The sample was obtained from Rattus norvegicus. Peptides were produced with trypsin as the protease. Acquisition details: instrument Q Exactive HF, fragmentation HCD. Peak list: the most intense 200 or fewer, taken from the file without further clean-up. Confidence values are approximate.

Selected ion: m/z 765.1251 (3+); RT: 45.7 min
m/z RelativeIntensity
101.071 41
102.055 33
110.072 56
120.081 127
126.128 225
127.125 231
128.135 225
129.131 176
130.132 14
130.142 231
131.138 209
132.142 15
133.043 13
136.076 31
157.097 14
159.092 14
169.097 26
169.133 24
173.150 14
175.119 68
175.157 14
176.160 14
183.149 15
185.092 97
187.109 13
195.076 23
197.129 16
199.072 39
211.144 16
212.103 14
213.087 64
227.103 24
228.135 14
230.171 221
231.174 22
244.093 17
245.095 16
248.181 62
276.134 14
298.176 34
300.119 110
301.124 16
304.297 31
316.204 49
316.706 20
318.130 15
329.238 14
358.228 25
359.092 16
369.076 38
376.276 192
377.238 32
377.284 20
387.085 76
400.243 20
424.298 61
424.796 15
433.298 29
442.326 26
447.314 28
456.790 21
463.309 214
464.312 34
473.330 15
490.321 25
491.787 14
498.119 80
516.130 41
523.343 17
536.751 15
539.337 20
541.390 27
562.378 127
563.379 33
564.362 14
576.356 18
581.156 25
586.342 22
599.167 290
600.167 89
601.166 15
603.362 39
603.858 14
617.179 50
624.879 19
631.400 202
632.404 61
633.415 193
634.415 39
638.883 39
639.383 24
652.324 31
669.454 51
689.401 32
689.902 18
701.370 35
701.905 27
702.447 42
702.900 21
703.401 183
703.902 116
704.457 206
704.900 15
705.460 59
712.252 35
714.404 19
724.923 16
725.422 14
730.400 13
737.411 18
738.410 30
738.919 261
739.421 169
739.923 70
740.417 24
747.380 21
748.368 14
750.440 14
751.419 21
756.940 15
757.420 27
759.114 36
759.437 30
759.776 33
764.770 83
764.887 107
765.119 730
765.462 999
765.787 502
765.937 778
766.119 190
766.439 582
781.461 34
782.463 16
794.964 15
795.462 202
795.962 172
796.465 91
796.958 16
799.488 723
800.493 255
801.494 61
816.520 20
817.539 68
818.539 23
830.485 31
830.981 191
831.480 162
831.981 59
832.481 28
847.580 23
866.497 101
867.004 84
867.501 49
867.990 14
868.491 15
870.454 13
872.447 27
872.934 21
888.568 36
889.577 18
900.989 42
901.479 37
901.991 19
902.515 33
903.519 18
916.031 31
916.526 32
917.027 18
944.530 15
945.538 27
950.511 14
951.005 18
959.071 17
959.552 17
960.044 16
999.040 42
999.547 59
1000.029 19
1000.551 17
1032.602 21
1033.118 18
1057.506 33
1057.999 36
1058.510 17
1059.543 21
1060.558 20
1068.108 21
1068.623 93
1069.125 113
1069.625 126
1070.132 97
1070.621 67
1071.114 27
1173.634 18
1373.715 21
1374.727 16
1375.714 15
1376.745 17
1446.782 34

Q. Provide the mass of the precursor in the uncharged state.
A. The expression (m/z − 1.00728) × 3 evaluates to 2292.353 Da.

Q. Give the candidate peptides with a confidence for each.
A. [TMT6plex]-FIK[TMT6plex]PTC[Carbamidomethyl]AEALAAVSK[TMT6plex]
Assignment confidence: 99%

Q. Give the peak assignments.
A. y1+ 376.28, y2+ 463.31, y3+ 562.38, y4+ 633.42, y5+ 704.46, y6+ 817.54, y7+ 888.57, y12+ 1446.78, y13++ 902.52, y14++ 959.07, b1+ 377.24, b2+ 490.32, b3+ 847.58, b3++ 424.30, b5++ 523.34, b6++ 603.36, b7++ 638.88, b8++ 703.40, b9++ 738.92, b10++ 795.46, b11++ 830.98, b12++ 866.50, b13++ 916.03, b14++ 959.55, b9-NH3++ 730.40, prec-H2O+++ 759.11, prec-NH3+++ 759.44, int IK[TMT6plex]PT 669.45, imm E 102.06, imm F 120.08, imm C(cam) 133.04, intact tag 230.17, tag reporter 126.13, tag reporter 127.13, tag reporter 128.14, tag reporter 129.13, tag reporter 130.13, tag reporter 130.14, tag reporter 131.14, tag reporter isotope 132.14, intact tag isotope 231.17, b3++ isotope 424.80, y2+ isotope 464.31, y3+ isotope 563.38, b6++ isotope 603.86, y4+ isotope 634.42, b7++ isotope 639.38, b8++ isotope 703.90, y5+ isotope 705.46, b9++ isotope 739.42, b9++ 2nd isotope 739.92, prec-NH3+++ isotope 759.78, b10++ isotope 795.96, b10++ 2nd isotope 796.47, y6+ isotope 818.54, b11++ isotope 831.48, b11++ 2nd isotope 831.98, b11++ 3rd isotope 832.48, b12++ isotope 867.00, b12++ 2nd isotope 867.50, y7+ isotope 889.58, b13++ isotope 916.53, b13++ 2nd isotope 917.03

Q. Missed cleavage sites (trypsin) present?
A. Zero.

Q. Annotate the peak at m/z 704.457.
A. You are looking at y5+ at m/z 704.457, which corresponds to the last 5 residues (AAVSK), charge 1+.

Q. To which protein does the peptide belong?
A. Carboxypeptidase B2 (Cpb2, Q9EQV9), residues 399 to 413.

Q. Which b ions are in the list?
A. b1, b2, b3, b5, b6, b7, b8, b9, b10, b11, b12, b13 and b14.